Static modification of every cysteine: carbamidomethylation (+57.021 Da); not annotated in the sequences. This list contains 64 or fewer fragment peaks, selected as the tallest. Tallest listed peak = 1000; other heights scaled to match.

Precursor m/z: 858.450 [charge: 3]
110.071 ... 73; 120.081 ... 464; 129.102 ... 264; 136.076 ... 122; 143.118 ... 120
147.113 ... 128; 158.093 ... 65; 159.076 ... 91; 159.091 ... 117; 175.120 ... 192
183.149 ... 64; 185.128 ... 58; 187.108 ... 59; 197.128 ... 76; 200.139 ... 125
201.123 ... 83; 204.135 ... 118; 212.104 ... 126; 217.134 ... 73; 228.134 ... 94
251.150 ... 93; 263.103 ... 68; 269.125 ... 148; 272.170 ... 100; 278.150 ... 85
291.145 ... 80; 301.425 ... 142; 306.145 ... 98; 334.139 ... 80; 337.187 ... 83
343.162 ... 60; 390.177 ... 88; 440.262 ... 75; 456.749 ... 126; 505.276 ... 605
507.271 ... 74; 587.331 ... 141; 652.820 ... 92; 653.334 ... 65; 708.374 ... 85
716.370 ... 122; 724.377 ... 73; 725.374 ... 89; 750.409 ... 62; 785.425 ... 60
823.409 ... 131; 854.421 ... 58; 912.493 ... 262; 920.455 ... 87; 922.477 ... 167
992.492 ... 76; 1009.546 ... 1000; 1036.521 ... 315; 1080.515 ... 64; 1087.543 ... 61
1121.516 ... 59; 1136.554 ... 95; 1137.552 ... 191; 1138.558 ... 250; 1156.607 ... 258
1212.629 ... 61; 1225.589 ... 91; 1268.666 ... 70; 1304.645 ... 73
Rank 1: unknown
Neutral mass: 2572.328 Da

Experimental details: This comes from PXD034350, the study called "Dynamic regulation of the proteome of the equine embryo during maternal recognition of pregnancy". This sample is of Equus caballus origin. Digested with trypsin. The instrument was Q Exactive HF, and the fragmentation method was HCD.